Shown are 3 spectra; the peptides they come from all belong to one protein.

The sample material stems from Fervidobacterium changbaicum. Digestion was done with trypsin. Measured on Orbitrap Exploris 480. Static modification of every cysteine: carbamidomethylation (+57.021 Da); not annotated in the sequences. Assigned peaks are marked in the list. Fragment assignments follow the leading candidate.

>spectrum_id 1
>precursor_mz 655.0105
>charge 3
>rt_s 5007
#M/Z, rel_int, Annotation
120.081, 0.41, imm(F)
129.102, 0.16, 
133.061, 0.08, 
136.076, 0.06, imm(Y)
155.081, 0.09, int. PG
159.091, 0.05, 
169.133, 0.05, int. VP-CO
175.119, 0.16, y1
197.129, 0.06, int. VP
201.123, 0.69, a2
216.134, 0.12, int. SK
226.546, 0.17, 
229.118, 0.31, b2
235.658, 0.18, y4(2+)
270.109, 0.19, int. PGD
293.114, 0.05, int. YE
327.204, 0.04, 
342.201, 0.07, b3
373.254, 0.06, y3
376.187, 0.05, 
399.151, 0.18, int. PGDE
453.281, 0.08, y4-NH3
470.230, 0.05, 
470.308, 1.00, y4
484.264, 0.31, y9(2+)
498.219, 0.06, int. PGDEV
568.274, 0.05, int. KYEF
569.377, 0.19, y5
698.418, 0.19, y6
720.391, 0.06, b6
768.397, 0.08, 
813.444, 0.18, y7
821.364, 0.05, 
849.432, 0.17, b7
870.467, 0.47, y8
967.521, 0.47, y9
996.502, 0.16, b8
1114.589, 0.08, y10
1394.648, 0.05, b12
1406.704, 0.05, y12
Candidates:
1. DLLSKYEFPGDEVPVVR: 99%

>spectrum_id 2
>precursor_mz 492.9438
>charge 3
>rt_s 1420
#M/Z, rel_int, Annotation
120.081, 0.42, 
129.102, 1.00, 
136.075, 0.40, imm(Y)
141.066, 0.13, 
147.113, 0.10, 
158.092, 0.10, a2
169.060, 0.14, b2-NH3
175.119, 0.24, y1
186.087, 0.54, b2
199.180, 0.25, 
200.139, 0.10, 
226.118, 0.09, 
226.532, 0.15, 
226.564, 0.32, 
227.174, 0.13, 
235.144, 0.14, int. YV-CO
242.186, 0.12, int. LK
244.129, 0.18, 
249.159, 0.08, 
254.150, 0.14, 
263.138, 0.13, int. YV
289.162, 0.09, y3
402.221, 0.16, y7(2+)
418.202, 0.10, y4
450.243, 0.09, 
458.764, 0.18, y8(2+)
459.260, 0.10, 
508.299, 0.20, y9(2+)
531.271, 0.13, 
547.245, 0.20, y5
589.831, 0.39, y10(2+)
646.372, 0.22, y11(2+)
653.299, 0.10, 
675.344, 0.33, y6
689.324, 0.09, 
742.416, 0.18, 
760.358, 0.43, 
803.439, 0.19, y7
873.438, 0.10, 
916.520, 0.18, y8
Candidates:
1. ANIYVLKKEEGGR: 99%

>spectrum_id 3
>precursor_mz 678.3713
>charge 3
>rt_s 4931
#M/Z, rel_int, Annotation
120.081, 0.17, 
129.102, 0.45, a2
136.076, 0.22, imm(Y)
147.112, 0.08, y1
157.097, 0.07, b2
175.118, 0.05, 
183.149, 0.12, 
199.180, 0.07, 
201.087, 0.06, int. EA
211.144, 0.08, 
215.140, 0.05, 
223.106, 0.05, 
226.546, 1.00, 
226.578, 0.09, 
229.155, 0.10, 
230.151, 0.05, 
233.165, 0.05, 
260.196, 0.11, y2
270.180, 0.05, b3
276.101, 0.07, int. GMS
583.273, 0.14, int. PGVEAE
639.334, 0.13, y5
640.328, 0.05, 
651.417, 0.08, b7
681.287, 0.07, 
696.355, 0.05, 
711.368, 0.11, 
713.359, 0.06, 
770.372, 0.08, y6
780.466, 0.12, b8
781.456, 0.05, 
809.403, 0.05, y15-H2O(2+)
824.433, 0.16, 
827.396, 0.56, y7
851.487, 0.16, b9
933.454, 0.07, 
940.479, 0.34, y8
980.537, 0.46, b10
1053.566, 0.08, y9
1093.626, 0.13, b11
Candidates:
1. GVIKPGVEAEIIGMSYEIK: 99%

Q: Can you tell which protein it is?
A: Elongation factor Tu (tuf, A0ABX5QRM1).

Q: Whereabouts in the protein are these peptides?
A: DLLSKYEFPGDEVPVVR (156-172), GVIKPGVEAEIIGMSYEIK (239-257), ANIYVLKKEEGGR (312-324).

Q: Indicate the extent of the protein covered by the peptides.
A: 12% of the sequence (49 out of 400 residues).